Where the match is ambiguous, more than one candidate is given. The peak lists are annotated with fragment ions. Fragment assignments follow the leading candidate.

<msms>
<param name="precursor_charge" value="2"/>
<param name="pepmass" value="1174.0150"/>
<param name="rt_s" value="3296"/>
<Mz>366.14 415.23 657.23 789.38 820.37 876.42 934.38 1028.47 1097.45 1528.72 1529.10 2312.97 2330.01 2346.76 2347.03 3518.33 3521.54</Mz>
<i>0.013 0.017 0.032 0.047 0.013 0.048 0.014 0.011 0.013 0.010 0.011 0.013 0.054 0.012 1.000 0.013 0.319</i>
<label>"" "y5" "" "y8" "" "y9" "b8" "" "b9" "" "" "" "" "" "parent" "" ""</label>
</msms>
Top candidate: YENGNQIDYTC(cam)ISPYNGPGGK, 90%
PTMs: carbamidomethylation on C11
Molecular formula: C101H147N27O36S
Theoretical neutral mass: 2346.0223 Da
Precursor error: -2.9 ppm
Share of listed intensity explained: 69%
Bonds covered: 5 of 20
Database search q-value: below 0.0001
Order not fixed by the main ion series: Y1-D8, T10-I12, P14-N16, G17-K21

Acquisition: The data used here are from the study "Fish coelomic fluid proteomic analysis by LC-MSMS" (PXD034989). Protease: trypsin. MS/MS acquired on timsTOF Pro.